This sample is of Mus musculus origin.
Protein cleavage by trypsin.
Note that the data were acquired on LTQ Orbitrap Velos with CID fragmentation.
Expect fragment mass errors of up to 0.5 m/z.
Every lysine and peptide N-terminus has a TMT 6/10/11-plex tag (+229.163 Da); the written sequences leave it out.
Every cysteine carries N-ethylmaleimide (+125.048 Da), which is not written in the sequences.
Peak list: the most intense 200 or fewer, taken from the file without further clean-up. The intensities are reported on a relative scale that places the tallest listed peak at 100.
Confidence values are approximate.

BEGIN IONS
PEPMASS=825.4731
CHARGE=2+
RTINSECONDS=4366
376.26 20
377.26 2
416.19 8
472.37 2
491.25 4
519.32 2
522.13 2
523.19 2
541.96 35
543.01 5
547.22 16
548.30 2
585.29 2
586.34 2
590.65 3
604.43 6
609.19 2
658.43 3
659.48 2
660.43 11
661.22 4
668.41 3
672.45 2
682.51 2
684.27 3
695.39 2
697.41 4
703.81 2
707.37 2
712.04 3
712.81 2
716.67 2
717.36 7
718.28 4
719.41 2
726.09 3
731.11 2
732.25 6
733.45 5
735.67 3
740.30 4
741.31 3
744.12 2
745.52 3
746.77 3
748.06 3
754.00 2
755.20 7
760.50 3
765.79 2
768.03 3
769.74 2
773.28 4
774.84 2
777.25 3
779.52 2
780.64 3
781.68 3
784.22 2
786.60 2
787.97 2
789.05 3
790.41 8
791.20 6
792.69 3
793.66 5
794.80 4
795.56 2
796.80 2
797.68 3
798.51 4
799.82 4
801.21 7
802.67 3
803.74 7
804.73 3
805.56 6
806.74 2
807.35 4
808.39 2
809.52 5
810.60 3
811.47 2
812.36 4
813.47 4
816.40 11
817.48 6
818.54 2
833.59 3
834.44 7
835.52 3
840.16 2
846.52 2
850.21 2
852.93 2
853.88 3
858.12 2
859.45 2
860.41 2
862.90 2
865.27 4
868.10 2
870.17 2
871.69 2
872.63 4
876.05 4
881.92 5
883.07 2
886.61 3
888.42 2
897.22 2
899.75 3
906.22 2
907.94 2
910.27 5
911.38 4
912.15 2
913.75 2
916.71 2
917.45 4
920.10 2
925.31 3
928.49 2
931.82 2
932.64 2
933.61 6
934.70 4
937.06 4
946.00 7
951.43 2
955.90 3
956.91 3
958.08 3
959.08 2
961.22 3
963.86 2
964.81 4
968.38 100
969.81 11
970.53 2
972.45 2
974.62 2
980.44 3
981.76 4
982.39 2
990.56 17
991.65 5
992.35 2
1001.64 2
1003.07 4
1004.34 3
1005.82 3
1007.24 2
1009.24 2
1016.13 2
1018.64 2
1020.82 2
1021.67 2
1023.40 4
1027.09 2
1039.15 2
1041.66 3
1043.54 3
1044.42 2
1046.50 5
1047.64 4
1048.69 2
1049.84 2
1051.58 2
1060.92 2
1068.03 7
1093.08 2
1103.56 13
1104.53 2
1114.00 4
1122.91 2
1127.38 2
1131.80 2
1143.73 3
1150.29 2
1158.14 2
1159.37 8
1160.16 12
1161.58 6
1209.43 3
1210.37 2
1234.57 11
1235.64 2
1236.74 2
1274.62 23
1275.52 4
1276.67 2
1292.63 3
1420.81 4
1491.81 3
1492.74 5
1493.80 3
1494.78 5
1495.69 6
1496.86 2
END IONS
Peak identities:
y1 +K	376.26
y2 +D	491.25
y3 +I	604.43
y5 +TE	834.44
y7 +GV	990.56
y8 +I	1103.56
y9 +M	1234.57
b1 +W	416.19
b2 +M	547.22
b3 +I	660.43
b4 +G	717.36
b6 +VT	917.45
b7 +E	1046.50
b9 +ID	1274.62
y1 iso1	377.26
b2 iso1	548.30
y5 iso1	835.52
y7 iso1	991.65
b7 iso1	1047.64
y8 iso1	1104.53
y9 iso1	1235.64
b9 iso1	1275.52
Suggested sequence: WMIGVTEIDK
Confidence: 0.99
Mods: only the fixed ones; Formula: C70[13C]8H126N14[15N]2O20S; Monoisotopic mass: 1648.9264 Da; Error: +3.2 ppm; Explained intensity: 20%; Backbone bonds with an ion: 9 of 9; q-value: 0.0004; Source protein: 1-acyl-sn-glycerol-3-phosphate acyltransferase delta (Agpat4, Q8K4X7); Organism: Mus musculus